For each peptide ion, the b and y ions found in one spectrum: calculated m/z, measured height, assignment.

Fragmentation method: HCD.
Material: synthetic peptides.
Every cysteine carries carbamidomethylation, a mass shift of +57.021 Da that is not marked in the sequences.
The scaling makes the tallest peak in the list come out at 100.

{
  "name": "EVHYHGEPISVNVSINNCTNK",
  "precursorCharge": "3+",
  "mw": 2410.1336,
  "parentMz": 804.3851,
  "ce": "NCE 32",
  "peaks": [[147.113,11,"y1"],[229.118,5,"b2"],[261.156,8,"y2"],[362.203,6,"y3"],[366.177,21,"b3"],[426.685,16,"b7 2+"],[475.212,38,"b8 2+"],[475.722,19,"y8 2+"],[522.234,12,"y4"],[529.241,8,"b4"],[531.754,15,"b9 2+"],[575.270,18,"b10 2+"],[636.277,16,"y5"],[666.299,14,"b5"],[681.826,16,"b12 2+"],[723.321,8,"b6"],[731.360,7,"b13 2+"],[750.320,52,"y6"],[852.363,75,"b7"],[863.404,30,"y7"],[950.436,100,"y8"],[1049.504,27,"y9"],[1062.500,19,"b9"],[1149.532,7,"b10"],[1163.547,30,"y10"],[1248.601,7,"b11"],[1262.616,6,"y11"],[1349.648,12,"y12"]]
}

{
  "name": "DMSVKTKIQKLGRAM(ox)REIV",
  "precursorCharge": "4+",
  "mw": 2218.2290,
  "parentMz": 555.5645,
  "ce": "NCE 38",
  "peaks": [[118.086,64,"y1"],[247.075,63,"b2"],[334.107,44,"b3"],[433.175,14,"b4"],[474.258,23,"y8 2+"],[516.314,11,"y4"],[530.800,29,"y9 2+"],[553.663,24,"y14 3+"],[594.848,45,"y10 2+"],[596.361,100,"y15 3+"],[629.384,32,"y16 3+"],[658.394,54,"y17 3+"],[658.877,72,"y11 2+"],[715.419,58,"y12 2+"],[779.466,42,"y13 2+"],[829.990,82,"y14 2+"],[894.038,19,"y15 2+"]]
}

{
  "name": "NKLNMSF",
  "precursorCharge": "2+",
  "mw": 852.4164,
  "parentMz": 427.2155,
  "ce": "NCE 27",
  "peaks": [[166.086,100,"y1"],[243.145,12,"b2"],[253.118,43,"y2"],[344.676,2,"b6 2+"],[356.229,11,"b3"],[384.159,2,"y3"],[470.272,39,"b4"],[601.313,39,"b5"],[688.345,19,"b6"],[739.381,6,"y6"]]
}

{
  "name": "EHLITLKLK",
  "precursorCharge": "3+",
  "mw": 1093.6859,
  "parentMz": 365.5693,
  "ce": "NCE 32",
  "peaks": [[147.113,49,"y1"],[194.650,3,"y3 2+"],[251.192,6,"y4 2+"],[260.197,82,"y2"],[267.109,90,"b2"],[297.666,1,"b5 2+"],[301.715,6,"y5 2+"],[358.257,3,"y6 2+"],[380.193,100,"b3"],[388.292,63,"y3"],[414.799,1,"y7 2+"],[418.255,1,"b7 2+"],[474.797,1,"b8 2+"],[493.277,12,"b4"],[501.376,32,"y4"],[594.325,3,"b5"],[602.424,35,"y5"],[715.508,7,"y6"],[828.592,1,"y7"]]
}

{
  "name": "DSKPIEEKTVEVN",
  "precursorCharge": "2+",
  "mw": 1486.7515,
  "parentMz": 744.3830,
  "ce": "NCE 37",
  "peaks": [[133.061,100,"y1"],[203.066,11,"b2"],[232.129,42,"y2"],[331.161,16,"b3"],[361.172,4,"y3"],[428.214,13,"b4"],[464.243,3,"b8 2+"],[514.767,6,"b9 2+"],[541.298,16,"b5"],[561.288,3,"y5"],[564.301,2,"b10 2+"],[579.306,14,"y10 2+"],[628.822,3,"b11 2+"],[643.354,2,"y11 2+"],[670.341,13,"b6"],[689.383,13,"y6"],[799.383,15,"b7"],[818.425,8,"y7"],[927.478,23,"b8"],[947.468,12,"y8"],[1028.526,6,"b9"],[1060.552,4,"y9"],[1127.594,4,"b10"],[1157.605,16,"y10"],[1256.637,4,"b11"]]
}

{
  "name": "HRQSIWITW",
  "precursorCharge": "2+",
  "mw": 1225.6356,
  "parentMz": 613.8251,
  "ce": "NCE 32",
  "peaks": [[205.097,60,"y1"],[255.133,2,"b4 2+"],[294.167,8,"b2"],[306.145,94,"y2"],[311.675,14,"b5 2+"],[404.714,94,"b6 2+"],[419.229,2,"y3"],[422.226,2,"b3"],[461.256,46,"b7 2+"],[509.258,7,"b4"],[511.780,23,"b8 2+"],[605.308,9,"y4"],[622.342,63,"b5"],[808.421,100,"b6"],[921.505,65,"b7"],[1022.553,12,"b8"],[1089.584,2,"y8"]]
}